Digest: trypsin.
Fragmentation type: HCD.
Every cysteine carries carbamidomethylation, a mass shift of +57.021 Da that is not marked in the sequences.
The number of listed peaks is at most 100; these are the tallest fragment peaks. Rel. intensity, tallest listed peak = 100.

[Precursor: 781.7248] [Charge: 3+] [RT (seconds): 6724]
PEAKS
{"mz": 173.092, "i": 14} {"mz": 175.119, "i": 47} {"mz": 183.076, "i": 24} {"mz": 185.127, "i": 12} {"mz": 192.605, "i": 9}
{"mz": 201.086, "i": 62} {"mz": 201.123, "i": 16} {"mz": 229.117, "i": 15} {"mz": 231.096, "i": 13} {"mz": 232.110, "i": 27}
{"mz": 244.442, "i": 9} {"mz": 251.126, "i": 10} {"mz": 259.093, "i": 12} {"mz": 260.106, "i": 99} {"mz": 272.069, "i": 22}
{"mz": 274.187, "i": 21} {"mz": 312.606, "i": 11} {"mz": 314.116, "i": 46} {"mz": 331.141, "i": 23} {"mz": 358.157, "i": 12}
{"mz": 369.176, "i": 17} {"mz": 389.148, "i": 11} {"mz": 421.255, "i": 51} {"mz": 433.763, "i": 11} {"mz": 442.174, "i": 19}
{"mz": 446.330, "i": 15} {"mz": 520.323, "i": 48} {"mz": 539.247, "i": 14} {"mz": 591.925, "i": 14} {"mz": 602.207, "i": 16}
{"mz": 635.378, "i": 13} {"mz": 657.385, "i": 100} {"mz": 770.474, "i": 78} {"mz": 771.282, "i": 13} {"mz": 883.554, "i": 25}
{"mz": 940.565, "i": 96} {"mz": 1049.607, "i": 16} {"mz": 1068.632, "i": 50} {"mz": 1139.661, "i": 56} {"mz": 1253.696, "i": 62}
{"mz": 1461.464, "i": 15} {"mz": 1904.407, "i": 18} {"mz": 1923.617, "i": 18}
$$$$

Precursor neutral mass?
2342.153 Da [(m/z − 1.00728) × 3].

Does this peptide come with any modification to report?
No, there is none to report.

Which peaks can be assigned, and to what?
y1 +R at 175.119; y2 +V at 274.187; y3 +F at 421.255; y4 +V at 520.323; y5 +H at 657.385; y6 +L at 770.474; y7 +L at 883.554; y8 +G at 940.565; y9 +Q at 1068.632; y10 +A at 1139.661; y11 +N at 1253.696; b2 +EA at 201.086; y7-NH3^2+ at 433.763; b2-H2O at 183.076; b3-H2O at 314.116; b4-H2O at 442.174; b5-H2O at 602.207; a2 at 173.092; int(VE-CO) at 201.123; int(VE) at 229.117; int(EE-CO) at 231.096; int(MQ-CO) at 232.110; int(EE) at 259.093; int(MQ) at 260.106; int(AMQ) at 331.141; int(VEE) at 358.157; int(CVE) at 389.148

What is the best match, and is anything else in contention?
1. EAMQCVEELNAQGLLHVFVR	99%